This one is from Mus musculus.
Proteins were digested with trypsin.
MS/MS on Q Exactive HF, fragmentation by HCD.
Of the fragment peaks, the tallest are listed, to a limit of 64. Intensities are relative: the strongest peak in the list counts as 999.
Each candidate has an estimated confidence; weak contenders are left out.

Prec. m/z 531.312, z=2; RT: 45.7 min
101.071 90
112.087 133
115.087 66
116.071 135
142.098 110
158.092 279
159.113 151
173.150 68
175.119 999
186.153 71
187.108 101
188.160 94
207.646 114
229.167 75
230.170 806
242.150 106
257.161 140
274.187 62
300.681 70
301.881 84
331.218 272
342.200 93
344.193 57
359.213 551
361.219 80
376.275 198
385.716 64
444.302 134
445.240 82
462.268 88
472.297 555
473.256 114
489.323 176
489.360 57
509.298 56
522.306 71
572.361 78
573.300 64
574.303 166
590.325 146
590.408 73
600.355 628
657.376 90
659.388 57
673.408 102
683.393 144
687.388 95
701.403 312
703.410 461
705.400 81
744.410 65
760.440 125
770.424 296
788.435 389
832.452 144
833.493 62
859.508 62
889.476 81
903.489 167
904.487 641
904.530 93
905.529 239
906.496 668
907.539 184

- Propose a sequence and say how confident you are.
  1. (+229.16)-EIQTSVR	99%

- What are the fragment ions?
  101.07 immonium Q, 112.09 immonium R-NH3, 158.09 y1-NH3, 159.11 internal-SV-CO, 175.12 y1, 187.11 internal-SV, 230.17 whole tag, 242.15 internal-IQ, 257.16 y2-NH3, 274.19 y2, 331.22 a1, 344.19 y3-NH3, 359.21 b1, 361.22 y3, 444.30 a2, 445.24 y4-NH3, 462.27 y4, 472.30 b2, 522.31 p-H2O²⁺, 572.36 a3, 573.30 y5-NH3, 590.33 y5, 600.36 b3, 673.41 a4, 683.39 b4-H2O, 701.40 b4, 703.41 y6, 760.44 a5, 770.42 b5-H2O, 788.44 b5

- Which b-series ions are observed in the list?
  b1, b2, b3, b4 and b5.